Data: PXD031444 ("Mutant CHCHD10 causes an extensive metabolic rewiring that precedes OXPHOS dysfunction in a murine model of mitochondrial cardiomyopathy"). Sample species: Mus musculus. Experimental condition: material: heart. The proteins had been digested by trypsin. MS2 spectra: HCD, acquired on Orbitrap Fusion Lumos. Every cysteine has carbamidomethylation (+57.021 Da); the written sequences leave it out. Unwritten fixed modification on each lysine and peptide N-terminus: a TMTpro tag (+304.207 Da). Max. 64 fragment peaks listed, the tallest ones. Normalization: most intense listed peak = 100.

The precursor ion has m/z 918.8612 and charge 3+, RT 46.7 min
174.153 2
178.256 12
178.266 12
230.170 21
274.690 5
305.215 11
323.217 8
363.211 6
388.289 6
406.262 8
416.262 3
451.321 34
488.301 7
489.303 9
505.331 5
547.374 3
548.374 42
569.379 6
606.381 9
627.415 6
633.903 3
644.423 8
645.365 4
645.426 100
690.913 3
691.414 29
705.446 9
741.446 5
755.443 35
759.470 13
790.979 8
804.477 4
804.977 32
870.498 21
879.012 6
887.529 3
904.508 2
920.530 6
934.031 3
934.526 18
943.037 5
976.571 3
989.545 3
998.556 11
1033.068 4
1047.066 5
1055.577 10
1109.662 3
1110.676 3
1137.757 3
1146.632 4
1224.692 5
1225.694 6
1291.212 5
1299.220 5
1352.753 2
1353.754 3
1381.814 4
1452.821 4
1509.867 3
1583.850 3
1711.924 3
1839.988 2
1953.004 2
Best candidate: TVTVKEDQVMQQNPPK
Match probability: 99%
Could also be: none in contention
PTMs: only the fixed ones; Formula: C102[13C]21H207N25[15N]6O36S; Monoisotopic mass: 2753.5567 Da; Precursor error: +1.8 ppm; Protein's organism: Mus musculus; Observed mass: 2753.562 Da; Order not shown by the fragments: none
Assignments:
- y2^2+, 274.690
- intact tag, 305.215
- y3^2+, 323.217
- b1, 406.262
- y1, 451.321
- b2, 505.331
- y2, 548.374
- b5^2+, 569.379
- b3, 606.381
- y3-H2O, 627.415
- b6^2+, 633.903
- y3, 645.426
- b7^2+, 691.414
- b4, 705.446
- b8^2+, 755.443
- y4, 759.470
- b9^2+, 804.977
- b10^2+, 870.498
- y5, 887.529
- b11^2+, 934.526
- b12-H2O^2+, 989.545
- b12^2+, 998.556
- b13-NH3^2+, 1047.066
- b13^2+, 1055.577
- b5, 1137.757
- y7, 1146.632
- b7, 1381.814
- b8, 1509.867